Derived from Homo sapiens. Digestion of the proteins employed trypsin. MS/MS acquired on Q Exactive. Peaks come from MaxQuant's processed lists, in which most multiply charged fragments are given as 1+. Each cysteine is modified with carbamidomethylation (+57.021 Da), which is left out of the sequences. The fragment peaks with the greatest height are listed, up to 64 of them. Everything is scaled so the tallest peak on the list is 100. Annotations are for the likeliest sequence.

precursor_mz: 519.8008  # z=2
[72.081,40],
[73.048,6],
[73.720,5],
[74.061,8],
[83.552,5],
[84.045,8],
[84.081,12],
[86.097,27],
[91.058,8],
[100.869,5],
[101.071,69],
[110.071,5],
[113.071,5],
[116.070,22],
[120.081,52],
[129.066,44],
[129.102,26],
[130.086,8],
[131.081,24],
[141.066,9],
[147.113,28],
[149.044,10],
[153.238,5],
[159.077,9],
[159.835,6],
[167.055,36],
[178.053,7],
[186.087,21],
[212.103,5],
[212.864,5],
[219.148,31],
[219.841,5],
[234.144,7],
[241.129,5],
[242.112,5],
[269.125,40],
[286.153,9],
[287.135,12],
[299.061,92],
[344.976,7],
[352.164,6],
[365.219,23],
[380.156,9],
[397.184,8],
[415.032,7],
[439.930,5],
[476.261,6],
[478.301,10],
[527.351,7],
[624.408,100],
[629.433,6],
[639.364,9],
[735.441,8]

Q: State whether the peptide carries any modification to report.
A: No.

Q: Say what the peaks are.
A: T immonium at 74.06; Q-NH3 immonium at 84.05; K-NH3 immonium at 84.08; L/I immonium at 86.10; a2 at 101.07; b2 at 129.07; y1-H2O at 129.10; y1-NH3 at 130.09; y1 at 147.11; b3 at 186.09; b4-H2O at 269.13; b4 at 287.14; int(PGPL) at 365.22; b5-H2O at 397.18; int(PGPLL) at 478.30; y5 at 527.35; y6 at 624.41; y7-NH3 at 735.44

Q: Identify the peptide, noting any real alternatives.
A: GAGTQPGPLLK [firm]

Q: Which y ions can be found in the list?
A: y1, y5 and y6.

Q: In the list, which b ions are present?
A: b2, b3 and b4.

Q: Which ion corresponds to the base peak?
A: m/z 624.408 is y6: the last 6 residues (PGPLLK), charge 1+.